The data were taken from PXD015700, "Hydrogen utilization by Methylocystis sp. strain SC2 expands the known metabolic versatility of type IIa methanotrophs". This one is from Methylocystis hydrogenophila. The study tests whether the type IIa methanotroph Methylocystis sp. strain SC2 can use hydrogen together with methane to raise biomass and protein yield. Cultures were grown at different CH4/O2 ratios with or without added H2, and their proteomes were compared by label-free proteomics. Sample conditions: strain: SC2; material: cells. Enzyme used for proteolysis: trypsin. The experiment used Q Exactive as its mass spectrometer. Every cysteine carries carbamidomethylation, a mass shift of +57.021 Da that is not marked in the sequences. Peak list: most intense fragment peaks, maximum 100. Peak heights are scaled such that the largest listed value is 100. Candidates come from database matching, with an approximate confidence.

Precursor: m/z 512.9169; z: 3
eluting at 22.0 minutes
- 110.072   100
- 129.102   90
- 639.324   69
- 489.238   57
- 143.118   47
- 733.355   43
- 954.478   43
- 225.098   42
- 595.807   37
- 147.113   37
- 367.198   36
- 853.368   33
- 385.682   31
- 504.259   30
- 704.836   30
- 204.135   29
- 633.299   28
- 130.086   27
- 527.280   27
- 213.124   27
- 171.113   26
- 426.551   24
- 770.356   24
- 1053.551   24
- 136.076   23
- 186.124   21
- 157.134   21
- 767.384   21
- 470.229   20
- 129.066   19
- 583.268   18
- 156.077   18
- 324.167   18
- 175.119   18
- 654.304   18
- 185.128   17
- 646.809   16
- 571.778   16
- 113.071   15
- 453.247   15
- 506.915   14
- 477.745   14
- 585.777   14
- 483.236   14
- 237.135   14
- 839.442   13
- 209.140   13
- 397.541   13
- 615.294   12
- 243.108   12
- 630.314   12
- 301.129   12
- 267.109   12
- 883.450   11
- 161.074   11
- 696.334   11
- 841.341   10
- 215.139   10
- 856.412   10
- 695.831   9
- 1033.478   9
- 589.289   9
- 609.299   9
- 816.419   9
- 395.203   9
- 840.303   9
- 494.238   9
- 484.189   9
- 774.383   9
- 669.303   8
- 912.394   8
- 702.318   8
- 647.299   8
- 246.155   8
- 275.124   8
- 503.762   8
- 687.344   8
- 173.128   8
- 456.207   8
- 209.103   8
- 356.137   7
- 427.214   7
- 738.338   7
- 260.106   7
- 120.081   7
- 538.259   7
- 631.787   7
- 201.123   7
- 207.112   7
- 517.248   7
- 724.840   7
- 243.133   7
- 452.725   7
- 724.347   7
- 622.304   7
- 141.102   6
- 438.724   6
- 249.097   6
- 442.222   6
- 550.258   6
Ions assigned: 147.113: y1 | 204.135: y2 | 367.198: y3 | 504.259: y4 | 633.299: y5 | 770.356: y6 | 385.682: y6²⁺ | 883.450: y7 | 442.222: y7²⁺ | 954.478: y8 | 477.745: y8²⁺ | 1053.551: y9 | 527.280: y9²⁺ | 595.807: y10²⁺ | 639.324: y11²⁺ | 426.551: y11³⁺ | 704.836: y12²⁺ | 470.229: y12³⁺ | 733.355: y13²⁺ | 489.238: y13³⁺ | 129.066: b2 | 260.106: b3 | 583.268: b6 | 654.304: b7 | 767.384: b8 | 452.725: b9²⁺ | 1033.478: b10 | 517.248: b10²⁺ | 585.777: b11²⁺ | 695.831: b13²⁺ | 129.102: y1-H2O | 130.086: y1-NH3 | 186.124: y2-H2O | 615.294: y5-H2O | 630.314: y11-H2O²⁺ | 696.334: y12-NH3²⁺ | 724.347: y13-H2O²⁺ | 724.840: y13-NH3²⁺ | 506.915: p-H2O³⁺ | 143.118: internal VA-CO | 157.134: internal AL-CO | 171.113: internal VA | 185.128: internal AL | 209.140: internal HV-CO | 225.098: internal SH | 237.135: internal HV | 249.097: internal HE-H2O | 267.109: internal HE | 301.129: internal HY | 324.167: internal SHV | 356.137: internal MSH | 395.203: internal SHVA | 110.072: imm. H | 136.076: imm. Y
Hits:
* AGMSHVALHEHYGK [0.99]
Modified residues: none
Chemical formula: C67H101N21O19S
Matched intensity: 73%
Bond coverage: 13 of 13
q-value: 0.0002